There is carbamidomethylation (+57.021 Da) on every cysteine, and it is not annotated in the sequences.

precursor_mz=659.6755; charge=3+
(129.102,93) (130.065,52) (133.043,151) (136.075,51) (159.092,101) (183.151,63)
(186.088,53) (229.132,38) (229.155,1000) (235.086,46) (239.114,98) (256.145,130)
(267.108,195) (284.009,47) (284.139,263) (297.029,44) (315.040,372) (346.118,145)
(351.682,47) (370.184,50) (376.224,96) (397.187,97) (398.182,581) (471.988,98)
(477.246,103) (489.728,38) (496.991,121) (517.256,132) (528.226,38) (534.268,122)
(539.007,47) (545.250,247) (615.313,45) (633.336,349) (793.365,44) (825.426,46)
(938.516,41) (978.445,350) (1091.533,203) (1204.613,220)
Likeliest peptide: HEPIGVCGQIIPWNFPL [high]
Modifications: only the fixed ones | Mass error: +3.5 ppm | Explained intensity: 76% | Bond coverage: 10 of 16 | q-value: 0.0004 | Observed mass: 1976.005 Da | Peptide ends: one end was not made by the enzyme | Order not shown by the fragments: H1-E2, P3-I4, G8-Q9, P12-N14, P16-L17
Assignments:
- y2 +PL, 229.155
- y3 +F, 376.224
- b2 +HE, 267.108
- b4 +PI, 477.246
- b5 +G, 534.268
- b6 +V, 633.336
- b7 +C, 793.365
- b7 2+, 397.187
- b9 +GQ, 978.445
- b9 2+, 489.728
- b10 +I, 1091.533
- b11 +I, 1204.613
- a2, 239.114
- int(GQ), 186.088
- int(PW-CO), 256.145
- int(PW), 284.139
- int(CGQ), 346.118
- int(PWN), 398.182
- int(PWNF), 545.250
- Imm-C(cam), 133.043
- Imm-W, 159.092

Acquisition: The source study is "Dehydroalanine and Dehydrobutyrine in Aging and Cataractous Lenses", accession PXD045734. Organism(s): Homo sapiens. Sample conditions: material: lens fiber cells; extract: urea-insoluble fraction; lens region: outer nucleus. The proteins underwent trypsin digestion. Note that the data were acquired on Q Exactive with HCD fragmentation.